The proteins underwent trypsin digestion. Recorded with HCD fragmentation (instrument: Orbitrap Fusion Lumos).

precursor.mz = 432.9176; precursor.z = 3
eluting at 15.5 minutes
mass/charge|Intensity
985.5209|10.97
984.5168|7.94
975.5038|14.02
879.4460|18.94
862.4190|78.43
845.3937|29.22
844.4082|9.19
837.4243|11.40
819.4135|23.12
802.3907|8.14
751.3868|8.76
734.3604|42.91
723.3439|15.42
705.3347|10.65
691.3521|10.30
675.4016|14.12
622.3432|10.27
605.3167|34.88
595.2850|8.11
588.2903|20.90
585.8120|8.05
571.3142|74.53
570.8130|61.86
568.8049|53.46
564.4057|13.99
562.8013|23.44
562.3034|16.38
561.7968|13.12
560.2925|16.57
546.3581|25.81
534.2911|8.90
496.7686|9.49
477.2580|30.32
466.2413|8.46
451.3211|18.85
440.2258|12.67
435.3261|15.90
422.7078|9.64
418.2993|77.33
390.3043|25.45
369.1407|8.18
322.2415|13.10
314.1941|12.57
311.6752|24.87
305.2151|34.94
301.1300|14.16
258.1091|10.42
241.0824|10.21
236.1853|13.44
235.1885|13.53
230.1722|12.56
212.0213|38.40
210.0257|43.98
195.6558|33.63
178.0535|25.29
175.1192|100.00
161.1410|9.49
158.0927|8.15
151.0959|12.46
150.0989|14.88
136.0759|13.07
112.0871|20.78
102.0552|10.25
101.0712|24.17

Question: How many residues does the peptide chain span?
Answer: Residue count: 7.

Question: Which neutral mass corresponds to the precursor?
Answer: With 1.00728 as the proton mass, (m/z − 1.00728) × 3 = 1295.731 Da.

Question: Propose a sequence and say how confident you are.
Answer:
1) [TMTpro]-IQEQYRR - 95%

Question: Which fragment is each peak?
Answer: 101.0712 = Q immonium, 102.0552 = E immonium, 112.0871 = R-NH3 immonium, 136.0759 = Y immonium, 158.0927 = y1-NH3, 175.1192 = y1, 305.2151 = intact tag, 311.6752 = y4(2+), 314.1941 = y2-NH3, 390.3043 = a1, 418.2993 = b1, 440.2258 = y6(2+), 477.2580 = y3-NH3, 546.3581 = b2, 605.3167 = y4-NH3, 622.3432 = y4, 675.4016 = b3, 734.3604 = y5-NH3, 751.3868 = y5, 862.4190 = y6-NH3, 879.4460 = y6

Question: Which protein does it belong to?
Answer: Ferrochelatase, mitochondrial (Fech, P22315), residues 118 to 124.

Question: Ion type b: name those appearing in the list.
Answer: b1, b2 and b3.

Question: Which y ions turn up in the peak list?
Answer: y1, y4, y5 and y6.